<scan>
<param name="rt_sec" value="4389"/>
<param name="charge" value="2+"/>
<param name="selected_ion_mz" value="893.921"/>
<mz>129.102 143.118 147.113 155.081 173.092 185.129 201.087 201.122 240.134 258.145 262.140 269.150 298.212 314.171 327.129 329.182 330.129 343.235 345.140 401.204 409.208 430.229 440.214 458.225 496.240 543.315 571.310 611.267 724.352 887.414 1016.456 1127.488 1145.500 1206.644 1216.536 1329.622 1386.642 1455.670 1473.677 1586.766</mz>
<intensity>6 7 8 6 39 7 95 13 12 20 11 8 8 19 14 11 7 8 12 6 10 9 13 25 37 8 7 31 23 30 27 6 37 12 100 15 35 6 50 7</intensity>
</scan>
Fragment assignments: 147.113 [y1 +K]; 262.140 [y2 +D]; 409.208 [y3 +F]; 496.240 [y4 +S]; 611.267 [y5 +D]; 724.352 [y6 +L]; 887.414 [y7 +Y]; 1016.456 [y8 +E]; 1145.500 [y9 +E]; 1216.536 [y10 +A]; 1329.622 [y11 +I]; 1386.642 [y12 +G]; 1473.677 [y13 +S]; 1586.766 [y14 +I]; 201.087 [b2 +AE]; 314.171 [b3 +I]; 401.204 [b4 +S]; 458.225 [b5 +G]; 571.310 [b6 +I]; 129.102 [y1-H2O]; 1127.488 [y9-H2O]; 1455.670 [y13-H2O]; 440.214 [b5-H2O]; 173.092 [a2]; 430.229 [a5]; 543.315 [a6]; 185.129 [int. IA]; 201.122 [int. IS]; 240.134 [int. ISG-H2O]; 258.145 [int. ISG]; 329.182 [int. SGIA]; 330.129 [int. AEE]
Match: AEISGIAEEYLDSFDK (firm)
Formula: C79H119N17O30 | Explained intensity: 91% | Precursor neutral mass: 1785.827 Da | Residues the ladder does not order: A1-E2

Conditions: The proteins were cleaved with trypsin. Which instrument and fragmentation? Orbitrap Exploris 480 and HCD.